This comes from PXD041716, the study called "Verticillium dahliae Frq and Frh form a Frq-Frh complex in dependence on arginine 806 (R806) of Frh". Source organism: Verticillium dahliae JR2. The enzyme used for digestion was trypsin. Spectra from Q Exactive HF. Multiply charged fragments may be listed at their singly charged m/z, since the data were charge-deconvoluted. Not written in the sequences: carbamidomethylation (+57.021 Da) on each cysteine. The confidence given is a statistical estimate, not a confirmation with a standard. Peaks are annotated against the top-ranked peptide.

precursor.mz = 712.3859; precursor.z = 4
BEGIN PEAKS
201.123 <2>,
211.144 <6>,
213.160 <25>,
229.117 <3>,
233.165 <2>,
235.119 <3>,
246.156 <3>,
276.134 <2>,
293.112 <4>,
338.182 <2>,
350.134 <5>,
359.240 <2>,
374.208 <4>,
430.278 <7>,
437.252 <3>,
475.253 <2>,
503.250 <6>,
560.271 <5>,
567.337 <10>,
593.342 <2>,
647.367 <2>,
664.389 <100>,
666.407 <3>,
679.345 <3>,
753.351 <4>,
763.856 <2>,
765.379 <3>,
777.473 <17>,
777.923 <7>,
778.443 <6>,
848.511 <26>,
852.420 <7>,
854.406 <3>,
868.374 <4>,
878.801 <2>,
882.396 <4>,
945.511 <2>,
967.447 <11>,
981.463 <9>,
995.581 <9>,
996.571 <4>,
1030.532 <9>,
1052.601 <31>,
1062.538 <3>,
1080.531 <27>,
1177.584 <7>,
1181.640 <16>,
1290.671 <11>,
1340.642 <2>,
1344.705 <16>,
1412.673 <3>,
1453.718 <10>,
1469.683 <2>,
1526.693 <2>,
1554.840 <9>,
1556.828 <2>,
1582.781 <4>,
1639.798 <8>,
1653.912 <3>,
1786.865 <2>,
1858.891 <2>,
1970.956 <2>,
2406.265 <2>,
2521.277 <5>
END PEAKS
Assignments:
* 246.16 = y2 +AR
* 359.24 = y3 +I
* 430.28 = y4 +A
* 567.34 = y5 +H
* 664.39 = y6 +P
* 777.47 = y7 +L
* 848.51 = y8 +A
* 995.58 = y9 +F
* 1052.60 = y10 +G
* 1181.64 = y11 +E
* 1344.71 = y12 +Y
* 1554.84 = y14 +PI
* 777.92 = y14²⁺
* 1653.91 = y15 +V
* 2406.27 = y23
* 2521.28 = y24 +D
* 878.80 = y25³⁺ +L
* 213.16 = b2 +IV
* 647.37 = y6-NH3
* 201.12 = int. VT
* 211.14 = int. PI
* 229.12 = int. LD
* 235.12 = int. PH
* 276.13 = int. GFA
* 293.11 = int. YE
* 338.18 = int. VTH
* 350.13 = int. YEG
* 374.21 = int. PIY
* 437.25 = int. VTHV
* 503.25 = int. PIYE
* 560.27 = int. PIYEG
Putative peptide: IVLDSGDGVTHVVPIYEGFALPHAIAR
How sure: 99%
Alternatives: -
Elemental formula: C131H204N34O37
Precursor error: +0.6 ppm
Observed mass: 2845.514 Da
Residues the ladder does not order: I1-V2, S5-V12, P14-I15, A26-R27